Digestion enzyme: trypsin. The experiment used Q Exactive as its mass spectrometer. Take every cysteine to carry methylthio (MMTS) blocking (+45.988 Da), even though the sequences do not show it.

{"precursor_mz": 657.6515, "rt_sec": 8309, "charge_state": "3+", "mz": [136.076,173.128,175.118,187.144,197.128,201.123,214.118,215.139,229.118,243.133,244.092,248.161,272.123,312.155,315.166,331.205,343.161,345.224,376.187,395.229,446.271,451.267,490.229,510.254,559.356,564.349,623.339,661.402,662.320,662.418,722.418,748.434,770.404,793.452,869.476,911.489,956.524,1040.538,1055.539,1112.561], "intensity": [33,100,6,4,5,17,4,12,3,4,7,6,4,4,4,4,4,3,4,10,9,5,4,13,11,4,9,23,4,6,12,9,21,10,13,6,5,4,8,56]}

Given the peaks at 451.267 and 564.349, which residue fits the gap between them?
Observed difference: 113.082. Matching residue: leucine or isoleucine (L/I). Residue mass: 113.084.

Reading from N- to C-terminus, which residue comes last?
It is arginine (R).

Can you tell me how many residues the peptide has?
16 amino acid residues.

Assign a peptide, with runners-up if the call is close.
ELPFNNSEEYSPLLYR - 0.99

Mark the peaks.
{"immonium Y": 136.076, "y_1": 175.118, "a_2": 215.139, "b_2": 243.133, "y_5 2+": 331.205, "y_3": 451.267, "y_4": 564.349, "y_5": 661.402, "y_6": 748.434, "y_7": 911.489, "y_8": 1040.538}